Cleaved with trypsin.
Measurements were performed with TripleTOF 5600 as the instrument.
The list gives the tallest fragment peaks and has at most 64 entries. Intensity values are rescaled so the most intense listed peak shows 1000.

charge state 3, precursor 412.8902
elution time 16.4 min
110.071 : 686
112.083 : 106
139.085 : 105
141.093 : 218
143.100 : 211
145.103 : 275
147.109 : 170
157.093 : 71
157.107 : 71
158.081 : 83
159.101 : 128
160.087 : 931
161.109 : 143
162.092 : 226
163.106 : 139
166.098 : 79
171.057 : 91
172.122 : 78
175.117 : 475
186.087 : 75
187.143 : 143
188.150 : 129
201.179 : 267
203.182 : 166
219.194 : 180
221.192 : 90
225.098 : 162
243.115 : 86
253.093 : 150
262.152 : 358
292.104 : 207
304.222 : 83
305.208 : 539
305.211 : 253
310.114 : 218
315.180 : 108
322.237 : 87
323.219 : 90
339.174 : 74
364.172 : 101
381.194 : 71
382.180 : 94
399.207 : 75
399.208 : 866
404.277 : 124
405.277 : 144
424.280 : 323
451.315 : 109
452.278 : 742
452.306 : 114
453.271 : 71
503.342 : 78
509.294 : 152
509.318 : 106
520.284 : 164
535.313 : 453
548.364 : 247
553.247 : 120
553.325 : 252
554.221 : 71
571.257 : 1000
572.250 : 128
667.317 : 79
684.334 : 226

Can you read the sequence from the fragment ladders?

Charge 3+ and m/z 412.8902 put the neutral mass of the precursor at 1235.649 Da.

Take water plus a proton (19.018) as the start and read the y series from the C-terminus:
y1 175.117: +156.099 = R
y2 262.152: +87.035 = S
y3 399.208: +137.056 = H
y5 571.257: +172.049 = possibly D + G
y6 684.334: +113.077 = L/I
From the end of the y ladder to the whole peptide (MH+): 552.32 = possibly F + T, after taking off the terminal +304.21

From a start of one proton (1.007), the b ions read from the N-terminal end:
b1 452.278: +451.271 = F with the terminal +304.21
b2 553.325: +101.047 = T

Reading, N- to C-terminus: (itraq8)-FTL[172.049 Da]HSR (unresolved stretches are given as masses). L is written for L/I.

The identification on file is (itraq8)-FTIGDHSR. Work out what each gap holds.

172.049 Da is GD, whose residues add up to 172.048.
Its calculated mass is 1235.657 Da, and the precursor gives 1235.649.

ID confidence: very high
Fragment assignments: y1+ = 175.12, y2+ = 262.15, y3+ = 399.21, y5+ = 571.26, y6+ = 684.33, b1+ = 452.28, b2+ = 553.33, y1-H2O+ = 157.11, y3-H2O+ = 381.19, y3-NH3+ = 382.18, y5-H2O+ = 553.25, y5-NH3+ = 554.22, y6-NH3+ = 667.32, b2-H2O+ = 535.31, a1+ = 424.28, int HS = 225.10, int DH = 253.09, int GDH = 310.11, imm(H) = 110.07, cleaved tag = 305.21